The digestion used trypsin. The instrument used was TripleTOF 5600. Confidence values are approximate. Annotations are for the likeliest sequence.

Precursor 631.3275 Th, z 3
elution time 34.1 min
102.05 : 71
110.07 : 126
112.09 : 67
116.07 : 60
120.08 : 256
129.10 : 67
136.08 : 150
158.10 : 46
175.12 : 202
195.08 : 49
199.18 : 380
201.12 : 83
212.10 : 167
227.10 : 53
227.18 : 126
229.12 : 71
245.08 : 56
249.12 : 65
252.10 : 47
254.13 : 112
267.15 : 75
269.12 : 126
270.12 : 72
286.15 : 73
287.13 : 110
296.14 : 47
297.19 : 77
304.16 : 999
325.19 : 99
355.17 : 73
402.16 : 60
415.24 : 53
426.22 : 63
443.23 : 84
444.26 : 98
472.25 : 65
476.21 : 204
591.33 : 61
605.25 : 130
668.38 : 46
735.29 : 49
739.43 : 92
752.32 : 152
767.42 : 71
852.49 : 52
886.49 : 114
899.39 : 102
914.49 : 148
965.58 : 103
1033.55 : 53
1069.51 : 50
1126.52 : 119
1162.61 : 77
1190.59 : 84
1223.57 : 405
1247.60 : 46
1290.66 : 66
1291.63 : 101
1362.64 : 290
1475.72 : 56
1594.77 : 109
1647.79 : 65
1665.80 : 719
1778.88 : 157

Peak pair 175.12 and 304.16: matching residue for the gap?
For a gap of 129.04, the match is glutamate (E), with residue mass 129.04.

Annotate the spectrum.
y1 +R 175.12 | y2 +E 304.16 | y4 +GD 476.21 | y5 +E 605.25 | y6 +F 752.32 | y7 +F 899.39 | y9 +GL 1069.51 | y10 +G 1126.52 | y11 +P 1223.57 | y14 +TNR 1594.77 | y15 +A 1665.80 | y16 +L 1778.88 | b2 +LL 227.18 | y2-H2O 286.15 | y2-NH3 287.13 | y3-NH3 402.16 | y6-NH3 735.29 | y12-NH3 1362.64 | y13-H2O 1475.72 | y15-H2O 1647.79 | a2 199.18 | internal-PGG 212.10 | internal-DE 245.08 | internal-PGGL 325.19 | internal-ATNR 443.23 | internal-PGGLF 472.25 | imm. R-NH3 112.09 | imm. F 120.08

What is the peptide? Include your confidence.
LLATNRPGGLFFEGDER
Estimated probability: 99%

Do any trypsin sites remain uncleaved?
It has none.